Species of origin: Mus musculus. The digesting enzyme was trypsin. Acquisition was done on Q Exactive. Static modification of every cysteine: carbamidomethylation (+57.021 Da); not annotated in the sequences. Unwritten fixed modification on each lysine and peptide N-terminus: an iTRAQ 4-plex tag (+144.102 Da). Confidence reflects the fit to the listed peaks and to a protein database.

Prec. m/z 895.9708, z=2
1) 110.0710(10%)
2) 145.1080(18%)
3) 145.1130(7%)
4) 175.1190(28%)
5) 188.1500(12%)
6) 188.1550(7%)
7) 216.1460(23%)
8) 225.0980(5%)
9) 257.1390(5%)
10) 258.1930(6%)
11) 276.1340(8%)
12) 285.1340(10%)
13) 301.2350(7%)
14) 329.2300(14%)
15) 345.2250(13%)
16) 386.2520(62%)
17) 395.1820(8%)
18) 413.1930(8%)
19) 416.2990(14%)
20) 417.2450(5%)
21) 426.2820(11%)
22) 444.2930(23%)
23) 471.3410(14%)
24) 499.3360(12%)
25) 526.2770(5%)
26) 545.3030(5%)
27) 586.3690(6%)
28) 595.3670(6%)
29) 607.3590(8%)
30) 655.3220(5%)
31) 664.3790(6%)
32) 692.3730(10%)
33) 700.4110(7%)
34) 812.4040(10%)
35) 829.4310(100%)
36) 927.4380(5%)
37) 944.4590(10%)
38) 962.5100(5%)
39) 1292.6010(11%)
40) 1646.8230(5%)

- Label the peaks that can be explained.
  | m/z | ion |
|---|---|
| 110.0710 | immonium H |
| 145.1080 | whole tag |
| 175.1190 | y(1) |
| 188.1500 | a(1) |
| 216.1460 | b(1) |
| 257.1390 | internal HF-CO |
| 276.1340 | internal FQ |
| 285.1340 | internal HF |
| 301.2350 | a(2) |
| 329.2300 | b(2) |
| 386.2520 | b(3) |
| 413.1930 | internal HFQ |
| 417.2450 | y(3) |
| 471.3410 | a(4) |
| 499.3360 | b(4) |
| 526.2770 | internal HFQI |
| 545.3030 | y(4) |
| 586.3690 | b(5) |
| 692.3730 | y(5) |
| 700.4110 | b(6) |
| 812.4040 | y(6)-NH3 |
| 829.4310 | y(6) |
| 927.4380 | y(7)-NH3 |
| 944.4590 | y(7) |
| 962.5100 | b(8) |
| 1292.6010 | y(10) |

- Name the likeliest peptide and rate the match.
  ALGISNFN[+0.9840]HFQIER
Assignment confidence: 0.99